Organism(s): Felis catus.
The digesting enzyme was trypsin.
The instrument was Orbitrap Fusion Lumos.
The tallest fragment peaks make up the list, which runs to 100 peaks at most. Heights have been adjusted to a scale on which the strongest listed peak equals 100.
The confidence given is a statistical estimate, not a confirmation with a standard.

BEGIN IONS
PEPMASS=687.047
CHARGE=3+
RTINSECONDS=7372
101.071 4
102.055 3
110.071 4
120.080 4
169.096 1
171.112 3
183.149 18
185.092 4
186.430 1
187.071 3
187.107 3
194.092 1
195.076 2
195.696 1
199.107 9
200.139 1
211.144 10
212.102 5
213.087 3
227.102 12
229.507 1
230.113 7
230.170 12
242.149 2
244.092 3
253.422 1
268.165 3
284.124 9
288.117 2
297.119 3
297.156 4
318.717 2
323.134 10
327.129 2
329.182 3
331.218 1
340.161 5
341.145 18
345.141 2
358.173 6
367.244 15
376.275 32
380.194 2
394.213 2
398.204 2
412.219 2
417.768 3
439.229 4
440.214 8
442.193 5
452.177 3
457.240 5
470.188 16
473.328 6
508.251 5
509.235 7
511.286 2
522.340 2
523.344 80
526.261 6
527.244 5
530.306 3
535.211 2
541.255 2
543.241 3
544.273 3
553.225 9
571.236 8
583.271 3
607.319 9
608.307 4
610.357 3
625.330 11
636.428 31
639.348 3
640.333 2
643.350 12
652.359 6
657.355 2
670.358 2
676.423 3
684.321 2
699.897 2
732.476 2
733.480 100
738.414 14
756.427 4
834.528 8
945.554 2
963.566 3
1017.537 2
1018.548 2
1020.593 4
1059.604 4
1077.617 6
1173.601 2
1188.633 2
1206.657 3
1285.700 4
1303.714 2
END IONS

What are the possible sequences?
QTQVSVLPEGGETPLFK[TMT6plex]
Reliability: confident, 99%

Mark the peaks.
y1	376.275
y2	523.344
y3	636.428
y3^2	318.717
y4	733.480
y4^2	367.244
y5	834.528
y5^2	417.768
y6	963.566
y7	1020.593
y8	1077.617
y9	1206.657
y10	1303.714
y10^2	652.359
b2	230.113
b3	358.173
b4	457.240
b5	544.273
b7	756.427
y6-H2O	945.554
y8-H2O	1059.604
y8-H2O^2	530.306
y10-H2O	1285.700
y11-H2O^2	699.897
b2-H2O	212.102
b2-NH3	213.087
b3-H2O	340.161
b3-NH3	341.145
b4-H2O	439.229
b4-NH3	440.214
b5-H2O	526.261
b5-NH3	527.244
b6-H2O	625.330
b7-H2O	738.414
a1	101.071
internal VS-H2O	169.096
internal TP-CO	171.112
internal LP-CO	183.149
internal EG	187.071
internal VS	187.107
internal TP	199.107
internal LP	211.144
internal PE	227.102
internal EGG	244.092
internal PEG	284.124
internal GET	288.117
internal TQV	329.182
internal GGET	345.141
internal PEGGE	470.188
internal PEGGET	571.236
Imm-E	102.055
Imm-F	120.080
whole tag	230.170

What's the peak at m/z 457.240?
Peak m/z 457.240 -> b4: the first 4 residues (QTQV), charge 1+.

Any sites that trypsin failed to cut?
Count: 0.

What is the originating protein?
Gelsolin (GSN, Q3SX14, Bos taurus), residues 323 to 339 (other genes whose proteins hold it: 1).

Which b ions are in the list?
b2, b3, b4, b5 and b7.